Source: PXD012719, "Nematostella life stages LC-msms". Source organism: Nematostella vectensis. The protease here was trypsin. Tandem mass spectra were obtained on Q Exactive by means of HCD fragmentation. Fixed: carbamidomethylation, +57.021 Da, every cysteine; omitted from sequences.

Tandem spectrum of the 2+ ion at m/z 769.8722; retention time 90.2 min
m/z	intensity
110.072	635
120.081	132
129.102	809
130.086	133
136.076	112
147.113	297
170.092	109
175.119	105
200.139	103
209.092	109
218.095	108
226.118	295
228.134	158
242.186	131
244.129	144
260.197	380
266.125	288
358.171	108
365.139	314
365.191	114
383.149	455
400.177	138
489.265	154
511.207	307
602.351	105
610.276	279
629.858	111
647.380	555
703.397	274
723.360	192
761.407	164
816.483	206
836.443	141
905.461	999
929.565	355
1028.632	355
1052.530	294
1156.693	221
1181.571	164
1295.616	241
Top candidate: DKNEFPGNLWYR [90%]
Modifications: none
Theoretical neutral mass: 1537.7314 Da
Explained intensity: 25%
Bonds covered: 5 of 11
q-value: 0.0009
Measured neutral mass: 1537.730 Da
Specificity: one end was not made by the enzyme
Identified fragments:
m/z 120.081: immonium F
m/z 136.076: immonium Y
m/z 175.119: y_1
m/z 226.118: b_2-18
m/z 244.129: b_2
m/z 358.171: b_3
m/z 905.461: y_7
m/z 1052.530: y_8
m/z 1181.571: y_9
m/z 1295.616: y_10